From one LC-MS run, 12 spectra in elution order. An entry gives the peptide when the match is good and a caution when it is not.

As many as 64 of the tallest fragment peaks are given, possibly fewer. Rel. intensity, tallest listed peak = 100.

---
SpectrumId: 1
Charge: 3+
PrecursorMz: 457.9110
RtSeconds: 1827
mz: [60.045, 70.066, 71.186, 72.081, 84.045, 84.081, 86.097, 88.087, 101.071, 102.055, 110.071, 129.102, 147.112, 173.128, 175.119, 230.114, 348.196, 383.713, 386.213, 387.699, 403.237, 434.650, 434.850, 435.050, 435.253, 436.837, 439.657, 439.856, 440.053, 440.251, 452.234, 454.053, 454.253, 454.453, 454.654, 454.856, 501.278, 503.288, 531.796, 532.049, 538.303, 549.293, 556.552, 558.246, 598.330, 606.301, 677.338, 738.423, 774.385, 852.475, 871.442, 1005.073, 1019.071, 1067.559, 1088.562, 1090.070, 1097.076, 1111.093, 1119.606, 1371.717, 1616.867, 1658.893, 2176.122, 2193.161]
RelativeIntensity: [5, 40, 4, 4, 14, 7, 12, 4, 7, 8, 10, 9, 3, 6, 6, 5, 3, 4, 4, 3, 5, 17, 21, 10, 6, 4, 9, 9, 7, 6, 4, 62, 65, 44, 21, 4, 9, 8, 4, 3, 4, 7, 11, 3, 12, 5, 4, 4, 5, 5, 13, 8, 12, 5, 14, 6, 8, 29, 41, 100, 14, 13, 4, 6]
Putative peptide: RSEKPPAGSIC(pam)R, fairly high
Error: +1.7 ppm | Share of listed intensity explained: 31% | Source protein: Ribosomal RNA processing protein 1 homolog A (RRP1, P56182) | Residues the ladder does not order: R1-K4, G8-C11
Assignments:
1371.717	prec
70.066	imm. P
84.045	imm. E-H2O
871.442	y8
598.330	b5
86.097	imm. L/I
501.278	b4
102.055	imm. E
84.081	imm. K-NH3
175.119	y1
606.301	y5
774.385	y7
60.045	imm. S
452.234	prec-NH3 3+
383.713	b7 2+
677.338	y6
348.196	b6 2+
387.699	y7 2+

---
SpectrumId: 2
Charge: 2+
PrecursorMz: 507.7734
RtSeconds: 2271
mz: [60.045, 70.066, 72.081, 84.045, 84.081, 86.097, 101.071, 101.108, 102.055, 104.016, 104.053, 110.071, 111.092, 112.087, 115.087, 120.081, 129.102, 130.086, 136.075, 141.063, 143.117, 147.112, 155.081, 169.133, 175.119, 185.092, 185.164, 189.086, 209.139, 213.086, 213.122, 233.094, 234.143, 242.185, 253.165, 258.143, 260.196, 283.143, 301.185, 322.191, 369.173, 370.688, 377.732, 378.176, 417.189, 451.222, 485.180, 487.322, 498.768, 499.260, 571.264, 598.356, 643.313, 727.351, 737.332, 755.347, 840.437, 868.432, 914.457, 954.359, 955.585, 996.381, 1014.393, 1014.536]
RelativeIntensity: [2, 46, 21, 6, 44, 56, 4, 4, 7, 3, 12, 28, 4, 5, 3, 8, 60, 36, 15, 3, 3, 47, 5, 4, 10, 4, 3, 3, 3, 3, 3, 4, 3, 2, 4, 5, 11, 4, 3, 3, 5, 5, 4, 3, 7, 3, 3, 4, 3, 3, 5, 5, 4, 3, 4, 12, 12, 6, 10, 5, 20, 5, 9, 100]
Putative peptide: MERPGPSLK, high
Error: -0.5 ppm | Share of listed intensity explained: 70% | Source protein: Inositol-3-phosphate synthase 1 (ISYNA1, Q9NPH2) | Residues the ladder does not order: M1-E2, P4-G5, P6-S7
Assignments:
1014.536	prec
129.102	y1-H2O
86.097	imm. L/I
147.112	y1
70.066	imm. P
84.081	imm. K-NH3
130.086	y1-NH3
755.347	b7
840.437	a8
104.053	imm. M
260.196	y2
417.189	b3
102.055	imm. E
868.432	b8
84.045	imm. E-H2O
598.356	y6
369.173	b7-H2O 2+
571.264	b5
112.087	imm. R-NH3
233.094	a2
101.108	imm. K
377.732	y7 2+
737.332	b7-H2O
727.351	a7
378.176	b7 2+
499.260	prec-NH3 2+
498.768	prec-H2O 2+
60.045	imm. S
242.185	y2-H2O

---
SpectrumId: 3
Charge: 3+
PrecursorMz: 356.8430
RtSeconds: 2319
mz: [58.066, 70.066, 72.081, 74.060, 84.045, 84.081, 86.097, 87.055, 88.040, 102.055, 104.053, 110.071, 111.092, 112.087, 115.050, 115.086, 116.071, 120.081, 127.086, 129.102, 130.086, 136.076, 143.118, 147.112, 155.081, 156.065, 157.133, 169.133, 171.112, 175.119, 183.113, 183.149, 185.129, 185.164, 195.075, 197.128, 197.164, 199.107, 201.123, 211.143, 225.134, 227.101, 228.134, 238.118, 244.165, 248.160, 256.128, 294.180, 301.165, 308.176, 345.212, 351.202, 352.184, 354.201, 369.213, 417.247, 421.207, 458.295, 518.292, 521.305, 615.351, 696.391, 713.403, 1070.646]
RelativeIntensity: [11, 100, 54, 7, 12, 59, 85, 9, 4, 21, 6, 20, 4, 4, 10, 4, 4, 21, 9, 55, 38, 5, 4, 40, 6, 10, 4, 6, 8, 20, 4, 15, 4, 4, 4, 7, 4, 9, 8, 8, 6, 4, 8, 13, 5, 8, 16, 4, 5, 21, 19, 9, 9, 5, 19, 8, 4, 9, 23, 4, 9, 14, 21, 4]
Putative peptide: GGEPLEMAHK, very low
Assignments:
70.066	imm. P
86.097	imm. L/I
84.081	imm. K-NH3
129.102	y1-H2O
147.112	y1
130.086	y1-NH3
102.055	imm. E
110.071	imm. H
84.045	imm. E-H2O
115.050	b2
87.055	a2
74.060	y1 2+
104.053	imm. M

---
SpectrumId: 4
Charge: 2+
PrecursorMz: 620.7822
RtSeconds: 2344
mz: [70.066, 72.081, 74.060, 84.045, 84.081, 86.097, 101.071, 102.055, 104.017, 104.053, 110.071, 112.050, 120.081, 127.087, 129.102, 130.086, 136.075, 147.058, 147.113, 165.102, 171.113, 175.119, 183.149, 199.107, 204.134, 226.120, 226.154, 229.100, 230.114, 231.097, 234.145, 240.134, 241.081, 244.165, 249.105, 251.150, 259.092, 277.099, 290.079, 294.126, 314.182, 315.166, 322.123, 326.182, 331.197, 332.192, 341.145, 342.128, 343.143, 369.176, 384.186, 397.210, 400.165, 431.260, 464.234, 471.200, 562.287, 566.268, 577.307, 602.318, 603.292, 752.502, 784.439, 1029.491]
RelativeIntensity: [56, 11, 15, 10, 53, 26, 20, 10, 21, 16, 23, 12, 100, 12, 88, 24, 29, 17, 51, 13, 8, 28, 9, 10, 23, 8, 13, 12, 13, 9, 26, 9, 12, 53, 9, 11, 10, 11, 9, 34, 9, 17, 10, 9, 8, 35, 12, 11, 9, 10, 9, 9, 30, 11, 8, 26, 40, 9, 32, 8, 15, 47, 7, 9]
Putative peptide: FC(pam)DNSSAIQGK, fairly high
Error: -4.5 ppm | Share of listed intensity explained: 38% | Source protein: Phosphoribosylformylglycinamidine synthase (PFAS, O15067) | Residues the ladder does not order: F1-C2, D3-I8
Assignments:
120.081	imm. F
129.102	y1-H2O
84.081	imm. K-NH3
147.113	y1
332.192	y3
294.126	a2
86.097	imm. L/I
130.086	y1-NH3
204.134	y2
101.071	imm. Q
315.166	y3-NH3
84.045	imm. Q-NH3
322.123	b2
314.182	y3-H2O

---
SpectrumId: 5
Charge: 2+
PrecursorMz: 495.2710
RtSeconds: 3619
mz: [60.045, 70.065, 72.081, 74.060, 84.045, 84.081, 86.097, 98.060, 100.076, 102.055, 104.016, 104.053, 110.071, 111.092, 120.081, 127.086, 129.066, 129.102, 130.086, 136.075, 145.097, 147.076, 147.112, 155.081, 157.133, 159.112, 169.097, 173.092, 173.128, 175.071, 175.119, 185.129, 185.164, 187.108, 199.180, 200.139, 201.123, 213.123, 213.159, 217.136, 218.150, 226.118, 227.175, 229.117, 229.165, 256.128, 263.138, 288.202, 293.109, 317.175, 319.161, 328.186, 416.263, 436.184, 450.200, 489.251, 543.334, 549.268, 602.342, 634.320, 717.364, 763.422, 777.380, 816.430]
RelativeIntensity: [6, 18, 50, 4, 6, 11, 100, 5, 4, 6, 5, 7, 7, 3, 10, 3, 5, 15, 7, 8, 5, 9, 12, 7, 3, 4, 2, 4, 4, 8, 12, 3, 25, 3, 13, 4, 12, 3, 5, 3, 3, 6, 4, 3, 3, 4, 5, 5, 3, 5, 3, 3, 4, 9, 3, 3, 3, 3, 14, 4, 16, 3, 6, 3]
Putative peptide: LVDIIC(pam)DK, fairly high
Error: +1.1 ppm | Share of listed intensity explained: 52% | Residues the ladder does not order: L1-V2, C6-D7
Assignments:
86.097	imm. L/I
72.081	imm. V
185.164	a2
129.102	y1-H2O
199.180	int II-CO
201.123	int DI-CO
147.112	y1
84.081	imm. K-NH3
436.184	y3
130.086	y1-NH3
777.380	y6
213.159	b2
227.175	int II
328.186	b3
229.117	int DI
549.268	y4

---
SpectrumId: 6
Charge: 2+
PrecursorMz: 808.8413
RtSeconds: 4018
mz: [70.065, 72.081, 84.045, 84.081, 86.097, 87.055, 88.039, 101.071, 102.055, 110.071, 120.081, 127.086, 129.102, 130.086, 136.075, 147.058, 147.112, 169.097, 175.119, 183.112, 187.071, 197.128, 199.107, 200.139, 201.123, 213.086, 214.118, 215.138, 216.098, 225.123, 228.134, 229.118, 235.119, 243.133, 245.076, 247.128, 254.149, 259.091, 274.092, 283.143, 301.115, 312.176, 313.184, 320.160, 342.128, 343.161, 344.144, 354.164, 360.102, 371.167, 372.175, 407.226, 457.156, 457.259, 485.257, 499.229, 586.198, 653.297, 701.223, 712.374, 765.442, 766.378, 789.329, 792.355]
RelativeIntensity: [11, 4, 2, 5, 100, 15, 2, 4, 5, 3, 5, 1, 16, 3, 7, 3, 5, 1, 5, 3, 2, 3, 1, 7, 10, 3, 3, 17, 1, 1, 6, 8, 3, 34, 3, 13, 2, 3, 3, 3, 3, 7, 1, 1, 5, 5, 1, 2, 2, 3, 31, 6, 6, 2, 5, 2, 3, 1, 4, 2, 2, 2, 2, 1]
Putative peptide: LEELPDEDEDANLD, fairly high
Error: -3.5 ppm | Share of listed intensity explained: 70% | Source protein: Retrotransposon-like protein 1 (RTL1, A6NKG5) | Residues the ladder does not order: L1-E2, P5-N12, L13-D14
Assignments:
86.097	imm. L/I
243.133	b2
372.175	b3
215.138	a2
87.055	imm. N
247.128	y2
70.065	imm. P
229.118	y2-H2O
200.139	int NL-CO
228.134	int NL
457.156	int PDED
485.257	b4
343.161	y3-H2O
102.055	imm. E
342.128	int PDE
701.223	int PDEDED
213.086	int PD
259.091	int EE
301.115	int DAN
586.198	int PDEDE
245.076	int DE
84.045	imm. E-H2O
354.164	b3-H2O
360.102	int DED
88.039	imm. D
187.071	int DA
225.123	b2-H2O
344.144	y3-NH3

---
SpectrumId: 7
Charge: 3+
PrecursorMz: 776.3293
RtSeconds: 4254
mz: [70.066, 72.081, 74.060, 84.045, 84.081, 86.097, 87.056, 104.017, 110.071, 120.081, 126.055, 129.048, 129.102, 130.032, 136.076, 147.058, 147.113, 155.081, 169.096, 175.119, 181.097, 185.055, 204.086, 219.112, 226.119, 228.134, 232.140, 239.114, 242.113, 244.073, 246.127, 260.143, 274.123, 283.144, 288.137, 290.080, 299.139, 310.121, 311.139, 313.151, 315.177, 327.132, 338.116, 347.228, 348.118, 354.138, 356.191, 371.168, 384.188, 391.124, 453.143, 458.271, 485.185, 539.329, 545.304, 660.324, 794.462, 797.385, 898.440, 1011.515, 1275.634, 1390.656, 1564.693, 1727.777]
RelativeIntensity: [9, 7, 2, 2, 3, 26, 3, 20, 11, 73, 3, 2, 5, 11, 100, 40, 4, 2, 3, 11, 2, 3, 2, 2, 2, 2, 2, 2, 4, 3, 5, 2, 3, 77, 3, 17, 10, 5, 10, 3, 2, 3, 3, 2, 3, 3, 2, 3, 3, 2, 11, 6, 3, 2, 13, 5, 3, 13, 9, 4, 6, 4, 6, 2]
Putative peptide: FYC(pam)DYC(pam)DTYLTHDSPSVR, high
Error: -0.4 ppm | Share of listed intensity explained: 72% | Source protein: U1 small nuclear ribonucleoprotein C (SNRPC, P09234) | Residues the ladder does not order: F1-Y2, T8-Y9, P15-V17
Assignments:
136.076	imm. Y
283.144	a2
120.081	imm. F
86.097	imm. L/I
290.080	int C(pam)D
545.304	y5
797.385	y7
175.119	y1
453.143	int YC(pam)D
110.071	imm. H
311.139	b2
898.440	y8
70.066	imm. P
72.081	imm. V
1275.634	y11
458.271	y4
1564.693	y13
660.324	y6
310.121	int YC(pam)-CO
1390.656	y12
1011.515	y9
354.138	int THD
338.116	int YC(pam)
485.185	b3
74.060	imm. T
239.114	int TH
1727.777	y14

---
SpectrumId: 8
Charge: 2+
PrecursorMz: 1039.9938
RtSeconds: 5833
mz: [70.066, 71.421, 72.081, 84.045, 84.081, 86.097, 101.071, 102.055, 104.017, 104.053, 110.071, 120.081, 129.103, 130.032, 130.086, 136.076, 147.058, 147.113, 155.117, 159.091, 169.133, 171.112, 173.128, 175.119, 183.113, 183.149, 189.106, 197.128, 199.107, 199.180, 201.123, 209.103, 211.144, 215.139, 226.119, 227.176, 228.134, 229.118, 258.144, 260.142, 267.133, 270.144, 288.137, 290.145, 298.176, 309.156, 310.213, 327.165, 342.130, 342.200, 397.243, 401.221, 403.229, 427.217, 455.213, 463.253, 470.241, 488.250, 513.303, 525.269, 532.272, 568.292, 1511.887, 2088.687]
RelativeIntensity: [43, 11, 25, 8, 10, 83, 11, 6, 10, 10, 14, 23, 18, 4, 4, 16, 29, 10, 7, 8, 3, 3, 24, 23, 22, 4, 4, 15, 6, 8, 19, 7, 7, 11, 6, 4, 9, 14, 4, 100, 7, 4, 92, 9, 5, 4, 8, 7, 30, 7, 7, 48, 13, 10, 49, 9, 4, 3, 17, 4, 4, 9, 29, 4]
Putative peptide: C(pam)LLSGPTSEGLMTWELDR, fairly high
Error: -3.9 ppm | Share of listed intensity explained: 57% | Source protein: GPI-anchor transamidase component PIGS (PIGS, Q96S52) | Residues the ladder does not order: C1-L2, G5-W14
Assignments:
260.142	a2
288.137	b2
86.097	imm. L/I
401.221	b3
70.066	imm. P
147.058	a1
173.128	int LS-CO
175.119	y1
183.113	int LS-H2O
201.123	int LS
229.118	int LD
403.229	y3
104.053	imm. M
290.145	y2
159.091	imm. W
199.180	int LL-CO
84.045	imm. E-H2O
199.107	int PT
102.055	imm. E
532.272	y4
227.176	int LL
258.144	int LSG
470.241	b4-H2O
488.250	b4
171.112	int GL

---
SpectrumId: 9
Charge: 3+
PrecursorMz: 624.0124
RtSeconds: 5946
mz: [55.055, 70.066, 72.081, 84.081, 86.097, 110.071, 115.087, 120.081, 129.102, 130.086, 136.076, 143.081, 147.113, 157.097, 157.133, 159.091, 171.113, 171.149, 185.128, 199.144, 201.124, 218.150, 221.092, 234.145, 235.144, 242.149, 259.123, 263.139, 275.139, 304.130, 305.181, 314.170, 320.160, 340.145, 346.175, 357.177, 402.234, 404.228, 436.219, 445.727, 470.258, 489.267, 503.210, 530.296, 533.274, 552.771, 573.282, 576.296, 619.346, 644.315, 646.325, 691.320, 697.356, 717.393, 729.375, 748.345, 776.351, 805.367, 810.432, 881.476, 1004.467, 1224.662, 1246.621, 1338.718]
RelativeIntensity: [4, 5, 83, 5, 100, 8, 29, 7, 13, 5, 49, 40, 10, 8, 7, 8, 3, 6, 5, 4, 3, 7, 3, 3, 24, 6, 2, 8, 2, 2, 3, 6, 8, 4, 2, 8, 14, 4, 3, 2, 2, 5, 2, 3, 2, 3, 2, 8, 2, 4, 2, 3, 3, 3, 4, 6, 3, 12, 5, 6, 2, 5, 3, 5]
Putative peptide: VGYVINHLSGLALEWAK, high
Error: +0.3 ppm | Share of listed intensity explained: 64% | Source protein: Retrotransposon-like protein 1 (RTL1, A6NKG5) | Residues the ladder does not order: V1-G2, V4-I5, N6-L11
Assignments:
86.097	imm. L/I
72.081	imm. V
136.076	imm. Y
235.144	int YV-CO
129.102	a2
147.113	y1
159.091	imm. W
110.071	imm. H
263.139	int YV
320.160	b3
157.097	b2
218.150	y2
157.133	int LA-CO
242.149	int GLA
314.170	int ALE
185.128	int LA
1224.662	b12
84.081	imm. K-NH3
130.086	y1-NH3
1338.718	y12
404.228	y3
201.124	y2-NH3
171.113	int GL
221.092	int GY
717.393	y6
533.274	y4

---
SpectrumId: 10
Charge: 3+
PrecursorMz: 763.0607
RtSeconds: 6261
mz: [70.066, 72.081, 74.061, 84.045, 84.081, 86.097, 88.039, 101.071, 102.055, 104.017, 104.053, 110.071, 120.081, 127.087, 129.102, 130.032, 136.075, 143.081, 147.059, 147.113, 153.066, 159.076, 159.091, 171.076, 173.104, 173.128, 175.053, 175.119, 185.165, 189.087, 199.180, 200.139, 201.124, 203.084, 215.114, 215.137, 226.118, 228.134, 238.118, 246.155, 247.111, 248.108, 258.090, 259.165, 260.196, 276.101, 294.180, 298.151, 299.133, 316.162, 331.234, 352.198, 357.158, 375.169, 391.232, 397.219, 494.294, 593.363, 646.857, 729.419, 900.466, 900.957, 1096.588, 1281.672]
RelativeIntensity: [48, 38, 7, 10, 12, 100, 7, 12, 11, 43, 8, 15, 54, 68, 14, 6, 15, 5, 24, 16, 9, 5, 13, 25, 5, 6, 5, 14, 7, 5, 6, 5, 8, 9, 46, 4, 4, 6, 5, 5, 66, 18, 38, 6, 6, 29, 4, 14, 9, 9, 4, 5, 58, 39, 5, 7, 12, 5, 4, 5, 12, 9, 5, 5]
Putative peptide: C(pam)TVIGGSGFLGQHMVEQLLAR, fairly high
Error: -0.4 ppm | Share of listed intensity explained: 49% | Source protein: Sterol-4-alpha-carboxylate 3-dehydrogenase, decarboxylating (NSDHL, Q15738) | Residues the ladder does not order: C1-T2, G5-L10, G11-Q12, H13-V15, E16-L19
Assignments:
86.097	imm. L/I
357.158	b3-H2O
120.081	imm. F
375.169	b3
72.081	imm. V
258.090	b2-H2O
276.101	b2
147.059	a1
248.108	a2
110.071	imm. H
175.119	y1
101.071	imm. Q
900.466	y17 2+
102.055	imm. E
84.045	imm. E-H2O
104.053	imm. M
201.124	int TV
74.061	imm. T
228.134	int IGG
173.128	int TV-CO
729.419	y6
246.155	y2
1096.588	y9
1281.672	y11

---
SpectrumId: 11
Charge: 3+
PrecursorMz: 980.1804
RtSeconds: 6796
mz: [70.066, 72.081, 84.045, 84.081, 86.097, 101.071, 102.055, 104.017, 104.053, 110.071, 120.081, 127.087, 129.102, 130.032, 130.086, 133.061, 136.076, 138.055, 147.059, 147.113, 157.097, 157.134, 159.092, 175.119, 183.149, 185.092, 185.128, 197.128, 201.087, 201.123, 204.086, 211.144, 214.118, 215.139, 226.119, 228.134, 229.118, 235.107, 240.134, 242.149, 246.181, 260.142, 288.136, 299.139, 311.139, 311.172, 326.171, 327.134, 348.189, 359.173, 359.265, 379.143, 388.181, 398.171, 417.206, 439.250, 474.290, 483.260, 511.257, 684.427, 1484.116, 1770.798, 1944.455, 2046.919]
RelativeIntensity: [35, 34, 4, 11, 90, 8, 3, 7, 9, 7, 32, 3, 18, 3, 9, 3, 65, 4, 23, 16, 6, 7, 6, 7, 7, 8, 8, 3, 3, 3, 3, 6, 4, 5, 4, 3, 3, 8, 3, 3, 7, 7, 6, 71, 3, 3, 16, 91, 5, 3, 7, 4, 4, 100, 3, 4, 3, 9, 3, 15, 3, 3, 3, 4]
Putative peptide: YYALC(pam)GFGGVLSC(pam)GLTHTAVVPLDLVK, fairly high
Error: +2.1 ppm | Share of listed intensity explained: 84% | Source protein: Isoform B of Solute carrier family 25 member 3 (SLC25A3, Q00325-2) | Residues the ladder does not order: C5-V21, P22-L23
Assignments:
398.171	b3
327.134	b2
86.097	imm. L/I
299.139	a2
136.076	imm. Y
70.066	imm. P
72.081	imm. V
120.081	imm. F
129.102	y1-H2O
147.113	y1
326.171	int PLD
684.427	y6
84.081	imm. K-NH3
130.086	y1-NH3
483.260	a4
235.107	int YA
185.128	int AL
260.142	int LC(pam)-CO
110.071	imm. H
157.134	int AL-CO
246.181	y2
183.149	int PL-CO
359.265	y3
211.144	int PL
288.136	int LC(pam)
157.097	int GV
348.189	int YAL
215.139	int LT
379.143	int C(pam)GF
214.118	int GGV
197.128	int VP
474.290	y4
201.123	int LS
229.118	int LD
359.173	int ALC(pam)
511.257	b4

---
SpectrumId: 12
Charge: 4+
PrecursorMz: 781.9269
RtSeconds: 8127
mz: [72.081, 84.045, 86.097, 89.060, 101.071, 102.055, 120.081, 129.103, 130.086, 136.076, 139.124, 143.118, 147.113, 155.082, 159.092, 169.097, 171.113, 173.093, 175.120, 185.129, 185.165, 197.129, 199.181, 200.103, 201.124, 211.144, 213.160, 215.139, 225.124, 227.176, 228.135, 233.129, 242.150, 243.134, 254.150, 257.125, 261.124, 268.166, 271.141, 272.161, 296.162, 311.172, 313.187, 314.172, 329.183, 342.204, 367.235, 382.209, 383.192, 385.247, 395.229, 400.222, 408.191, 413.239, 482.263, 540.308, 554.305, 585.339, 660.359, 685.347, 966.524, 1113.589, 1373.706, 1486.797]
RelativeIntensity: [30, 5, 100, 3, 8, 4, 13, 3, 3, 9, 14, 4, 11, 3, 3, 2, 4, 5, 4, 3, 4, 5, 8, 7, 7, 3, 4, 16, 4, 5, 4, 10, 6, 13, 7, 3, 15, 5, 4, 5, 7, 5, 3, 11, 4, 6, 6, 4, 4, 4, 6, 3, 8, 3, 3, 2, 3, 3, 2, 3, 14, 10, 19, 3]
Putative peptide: ELAVSALGAIATAAQASLLPYFPAIMEHLR, fairly high
Error: -0.2 ppm | Share of listed intensity explained: 82% | Source protein: Importin-4 (IPO4, Q8TEX9) | Residues the ladder does not order: E1-L2, S5-L18, P20-Y21, P23-I25, E27-L29
Assignments:
86.097	imm. L/I
72.081	imm. V
1373.706	y11
215.139	a2
261.124	int PY
966.524	y8
243.134	b2
120.081	imm. F
314.172	b3
233.129	int PY-CO
1113.589	y9
136.076	imm. Y
408.191	int PYF
199.181	int LL-CO
101.071	imm. Q
254.150	int SAL-H2O
200.103	int AQ
201.124	int SL
296.162	b3-H2O
242.150	int ALG
395.229	b4-H2O
227.176	int LL
173.093	int AT
84.045	imm. E-H2O
272.161	int SAL
329.183	int AVSA
171.113	int AV
143.118	int AV-CO
271.141	int AAQ
102.055	a1
225.124	b2-H2O
385.247	a4
175.120	y1
400.222	int QASL
1486.797	y12
185.129	int LA
211.144	int LP
685.347	y5
554.305	y4
155.082	int AT-H2O
313.187	int ALGA
413.239	b4
482.263	b5-H2O
169.097	int PA

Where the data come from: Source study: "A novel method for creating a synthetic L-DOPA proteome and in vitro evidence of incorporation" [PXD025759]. Organism: Homo sapiens. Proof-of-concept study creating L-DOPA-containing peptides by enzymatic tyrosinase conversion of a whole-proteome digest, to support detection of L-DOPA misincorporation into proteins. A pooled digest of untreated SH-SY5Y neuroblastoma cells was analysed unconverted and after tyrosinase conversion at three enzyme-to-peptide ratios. Cleavage enzyme: trypsin. Tandem mass spectra were obtained on Q Exactive.